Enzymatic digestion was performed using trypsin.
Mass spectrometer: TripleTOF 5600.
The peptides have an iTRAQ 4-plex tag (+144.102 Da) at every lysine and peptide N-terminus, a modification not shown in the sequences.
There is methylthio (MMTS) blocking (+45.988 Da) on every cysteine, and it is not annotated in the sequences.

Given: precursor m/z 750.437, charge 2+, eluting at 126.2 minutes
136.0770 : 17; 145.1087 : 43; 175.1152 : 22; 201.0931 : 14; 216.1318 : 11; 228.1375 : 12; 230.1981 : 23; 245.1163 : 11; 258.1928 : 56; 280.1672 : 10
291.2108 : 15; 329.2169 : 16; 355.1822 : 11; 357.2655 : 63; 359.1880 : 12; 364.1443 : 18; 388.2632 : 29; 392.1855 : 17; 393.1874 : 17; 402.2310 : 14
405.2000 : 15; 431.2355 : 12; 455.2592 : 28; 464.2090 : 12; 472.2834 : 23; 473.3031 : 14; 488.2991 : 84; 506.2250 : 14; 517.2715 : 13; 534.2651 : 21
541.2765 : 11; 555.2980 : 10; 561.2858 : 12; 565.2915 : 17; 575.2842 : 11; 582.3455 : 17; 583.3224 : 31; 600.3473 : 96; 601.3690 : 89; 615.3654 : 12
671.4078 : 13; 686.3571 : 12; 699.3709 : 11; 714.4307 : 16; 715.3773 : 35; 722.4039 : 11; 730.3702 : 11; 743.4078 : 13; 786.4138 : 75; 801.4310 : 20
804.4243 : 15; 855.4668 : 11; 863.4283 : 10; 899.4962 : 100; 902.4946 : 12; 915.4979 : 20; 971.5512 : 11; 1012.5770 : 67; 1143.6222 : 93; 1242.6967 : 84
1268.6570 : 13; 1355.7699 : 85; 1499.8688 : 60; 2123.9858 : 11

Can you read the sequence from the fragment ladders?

For the precursor at m/z 750.437 in charge state 2+, the neutral mass is 1498.859 Da.

y ions read from the C-terminal end; the starting point is water plus a proton (19.018):
y? 472.2834: +453.2656 = a gap, left open
y? 600.3473: +128.0639 = Q
y? 715.3773: +115.0300 = D
y? 786.4138: +71.0365 = A
y? 899.4962: +113.0824 = L/I
y? 1012.5770: +113.0808 = L/I
y? 1143.6222: +131.0452 = M
y? 1242.6967: +99.0745 = V
Subtracting the last y ion from MH+: 257.17 = L/I with the terminal +144.10

b series, reading in from the N-terminus, initial value a proton (1.007):
b1 258.1928: +257.1855 = L/I with the terminal +144.10
b2 357.2655: +99.0727 = V
b3 488.2991: +131.0336 = M

Together the steps give LVMLLADQ<453.2656>, with each open stretch written as its mass. L stands for leucine or isoleucine, which have the same mass.

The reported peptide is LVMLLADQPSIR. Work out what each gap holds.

- PSIR: calculated 453.270, observed 453.2656
Its calculated mass is 1498.866 Da, and the precursor gives 1498.859.

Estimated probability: 99%
Assigned peaks:
y4: 472.2834
y5: 600.3473
y6: 715.3773
y7: 786.4138
y8: 899.4962
y9: 1012.5770
y10: 1143.6222
y11: 1242.6967
b1: 258.1928
b2: 357.2655
b3: 488.2991
y4-17: 455.2592
y5-18: 582.3455
y5-17: 583.3224
a1: 230.1981
p: 1499.8688
cleaved tag: 145.1087